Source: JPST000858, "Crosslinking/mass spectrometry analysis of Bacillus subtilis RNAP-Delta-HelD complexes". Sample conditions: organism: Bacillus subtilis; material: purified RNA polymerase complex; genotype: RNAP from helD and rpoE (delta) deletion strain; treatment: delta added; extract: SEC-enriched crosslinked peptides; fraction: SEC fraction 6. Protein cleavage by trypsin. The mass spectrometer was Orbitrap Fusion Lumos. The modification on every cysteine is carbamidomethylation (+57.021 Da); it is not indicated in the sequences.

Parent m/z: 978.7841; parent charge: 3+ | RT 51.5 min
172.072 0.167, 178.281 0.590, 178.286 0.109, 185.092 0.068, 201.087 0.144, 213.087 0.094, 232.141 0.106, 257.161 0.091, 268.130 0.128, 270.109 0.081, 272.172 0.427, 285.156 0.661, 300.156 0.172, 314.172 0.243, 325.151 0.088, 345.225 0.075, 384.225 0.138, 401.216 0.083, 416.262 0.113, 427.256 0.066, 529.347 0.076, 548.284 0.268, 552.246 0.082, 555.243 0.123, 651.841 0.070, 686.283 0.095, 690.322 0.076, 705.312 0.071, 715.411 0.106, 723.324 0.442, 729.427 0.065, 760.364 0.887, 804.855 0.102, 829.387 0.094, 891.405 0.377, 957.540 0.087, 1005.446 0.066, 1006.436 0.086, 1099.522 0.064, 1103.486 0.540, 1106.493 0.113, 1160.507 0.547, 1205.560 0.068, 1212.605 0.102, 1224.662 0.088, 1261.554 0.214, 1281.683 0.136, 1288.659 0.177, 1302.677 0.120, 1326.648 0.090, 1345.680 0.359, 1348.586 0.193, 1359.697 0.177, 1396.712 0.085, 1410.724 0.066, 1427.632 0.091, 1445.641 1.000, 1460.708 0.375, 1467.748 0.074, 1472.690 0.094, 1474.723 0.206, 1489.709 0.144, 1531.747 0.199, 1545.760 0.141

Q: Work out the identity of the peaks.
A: 272.172 y2 | 401.216 y3 | 548.284 y4 | 760.364 y6 | 891.405 y7 | 1006.436 y8 | 1103.486 y9 | 552.246 y9^2 | 1160.507 y10 | 1261.554 y11 | 1348.586 y12 | 1445.641 y13 | 723.324 y13^2 | 804.855 y14^2 | 172.072 b2 | 285.156 b3 | 384.225 b4 | 1099.522 b10 | 1212.605 b11 | 1326.648 b12 | 1489.709 b13 | 1427.632 y13-H2O | 268.130 b3-NH3 | 1472.690 b13-NH3 | 257.161 a3 | 185.092 PS internal | 213.087 PD internal | 270.109 GPD internal | 555.243 PSTGPD internal

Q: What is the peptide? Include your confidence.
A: NGIVTWEGQNLNYPSTGPDMPDFEPR
Conf.: very strong, 99%
Could also be: none

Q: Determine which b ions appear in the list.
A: b2, b3, b4, b10, b11, b12 and b13.

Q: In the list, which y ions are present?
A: y2, y3, y4, y6, y7, y8, y9, y10, y11, y12, y13 and y14.

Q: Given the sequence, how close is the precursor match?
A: Calculated m/z 978.7836 implies an error of +0.5 ppm.

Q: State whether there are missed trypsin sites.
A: None were missed.